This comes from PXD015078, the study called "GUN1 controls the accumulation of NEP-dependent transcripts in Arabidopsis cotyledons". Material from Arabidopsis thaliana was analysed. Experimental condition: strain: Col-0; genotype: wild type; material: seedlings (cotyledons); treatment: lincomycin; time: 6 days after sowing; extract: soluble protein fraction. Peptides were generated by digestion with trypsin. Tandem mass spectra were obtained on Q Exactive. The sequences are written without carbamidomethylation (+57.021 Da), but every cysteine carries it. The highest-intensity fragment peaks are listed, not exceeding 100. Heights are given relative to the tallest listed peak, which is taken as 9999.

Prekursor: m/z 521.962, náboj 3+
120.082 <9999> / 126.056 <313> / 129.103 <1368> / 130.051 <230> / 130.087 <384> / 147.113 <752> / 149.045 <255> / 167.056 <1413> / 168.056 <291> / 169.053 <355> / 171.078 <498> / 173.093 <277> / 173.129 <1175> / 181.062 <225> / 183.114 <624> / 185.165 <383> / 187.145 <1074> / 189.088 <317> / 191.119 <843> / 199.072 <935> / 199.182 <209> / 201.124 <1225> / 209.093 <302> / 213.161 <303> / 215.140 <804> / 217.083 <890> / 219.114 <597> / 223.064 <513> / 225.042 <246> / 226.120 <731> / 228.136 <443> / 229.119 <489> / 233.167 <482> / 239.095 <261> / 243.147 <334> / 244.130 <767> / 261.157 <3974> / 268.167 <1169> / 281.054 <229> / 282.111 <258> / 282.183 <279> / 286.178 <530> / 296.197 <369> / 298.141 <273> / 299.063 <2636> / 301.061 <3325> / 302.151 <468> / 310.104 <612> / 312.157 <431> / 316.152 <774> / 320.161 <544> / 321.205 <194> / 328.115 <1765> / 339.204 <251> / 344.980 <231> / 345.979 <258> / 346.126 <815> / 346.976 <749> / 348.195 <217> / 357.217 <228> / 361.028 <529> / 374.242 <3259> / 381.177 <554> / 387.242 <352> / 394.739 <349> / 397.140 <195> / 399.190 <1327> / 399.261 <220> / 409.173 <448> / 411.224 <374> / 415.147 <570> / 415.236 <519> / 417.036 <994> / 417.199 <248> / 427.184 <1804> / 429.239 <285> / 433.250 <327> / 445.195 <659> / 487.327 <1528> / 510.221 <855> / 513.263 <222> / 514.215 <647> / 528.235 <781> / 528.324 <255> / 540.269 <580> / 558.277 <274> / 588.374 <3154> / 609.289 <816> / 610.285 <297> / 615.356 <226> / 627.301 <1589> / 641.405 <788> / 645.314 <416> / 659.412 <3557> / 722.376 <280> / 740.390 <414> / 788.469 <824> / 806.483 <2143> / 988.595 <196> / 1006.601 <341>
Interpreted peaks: y(1) +K at 147.113 | y(2) +N at 261.157 | y(3) +I at 374.242 | y(4) +I at 487.327 | y(5) +T at 588.374 | y(6) +A at 659.412 | y(7) +F at 806.483 | y(9) +SL at 1006.601 | b(2) +ES at 217.083 | b(3) +E at 346.126 | b(4) +V at 445.195 | b(5) +L at 558.277 | b(6) +S at 645.314 | y(1)-H2O at 129.103 | y(1)-NH3 at 130.087 | y(2)-H2O at 243.147 | y(2)-NH3 at 244.130 | y(3)-NH3 at 357.217 | y(5)-NH3^2 at 286.178 | y(6)-H2O at 641.405 | y(6)-H2O^2 at 321.205 | y(7)-H2O at 788.469 | y(7)-H2O^2 at 394.739 | y(9)-H2O at 988.595 | b(2)-H2O at 199.072 | b(3)-H2O at 328.115 | b(4)-H2O at 427.184 | b(5)-H2O at 540.269 | b(6)-H2O at 627.301 | b(7)-H2O at 740.390 | a(2) at 189.088 | a(4) at 417.199 | int(AT) at 173.093 | int(LS-CO) at 173.129 | int(LS-H2O) at 183.114 | int(VL-CO) at 185.165 | int(TI-CO) at 187.145 | int(FA-CO) at 191.119 | int(LS) at 201.124 | int(VL) at 213.161 | int(TI) at 215.140 | int(FA) at 219.114 | int(IN) at 228.136 | int(EV) at 229.119 | int(SEV-H2O) at 298.141 | int(FAT-H2O) at 302.151 | int(SEV) at 316.152 | int(FAT) at 320.161 | int(SLF) at 348.195 | int(ATII) at 399.261 | int(SEVL) at 429.239 | int(LFAT) at 433.250 | Imm-F at 120.082
ID: ESEVLSLFATIINK (99%)
Monoisotopic mass: 1562.8556 Da
Explained intensity: 67%
Cleavages seen: 12 of 13
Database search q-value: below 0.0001
Precursor neutral mass: 1562.864 Da